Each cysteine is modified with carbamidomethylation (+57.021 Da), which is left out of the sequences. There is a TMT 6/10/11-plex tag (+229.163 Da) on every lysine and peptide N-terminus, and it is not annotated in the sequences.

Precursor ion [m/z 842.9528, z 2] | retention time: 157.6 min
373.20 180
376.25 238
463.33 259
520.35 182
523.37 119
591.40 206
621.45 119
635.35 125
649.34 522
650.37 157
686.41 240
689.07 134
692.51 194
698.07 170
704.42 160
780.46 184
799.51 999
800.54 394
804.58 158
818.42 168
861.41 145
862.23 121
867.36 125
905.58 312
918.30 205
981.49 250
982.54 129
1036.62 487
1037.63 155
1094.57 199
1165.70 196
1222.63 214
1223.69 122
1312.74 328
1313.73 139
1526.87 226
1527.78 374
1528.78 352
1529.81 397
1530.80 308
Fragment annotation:
- 376.25: y1
- 463.33: y2
- 591.40: y3
- 704.42: y4
- 818.42: y5
- 905.58: y6
- 1036.62: y7
- 1165.70: y8
- 1312.74: y9
- 373.20: b1
- 520.35: b2
- 649.34: b3
- 780.46: b4
- 867.36: b5
- 981.49: b6
- 1094.57: b7
- 1222.63: b8
- 686.41: y4-18
- 621.45: a3
- 650.37: b3 M+1
- 982.54: b6 M+1
- 1037.63: y7 M+1
- 1223.69: b8 M+1
- 1313.73: y9 M+1
Call: E[Methyl]FEMSNLQSK, probability 90%
Modifications: methylation on E1 | Elemental formula: C68[13C]8H123N15[15N]2O23S | Mass error: +0.2 ppm | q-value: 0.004 | Residues whose order the peaks leave open: none

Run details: Sampled organism(s): Mus musculus. Sample details: strain: C57BL/6 background; material: tibialis anterior muscle; health: mixed: healthy and Duchenne muscular dystrophy models; time: 80 weeks of age; multiplexed genotypes: wild type, mdx, mdx52 (3 mice each). Digested with trypsin. Peptides were fragmented with CID and the spectra were recorded on Q Exactive. Fragment tolerance: 0.5 m/z.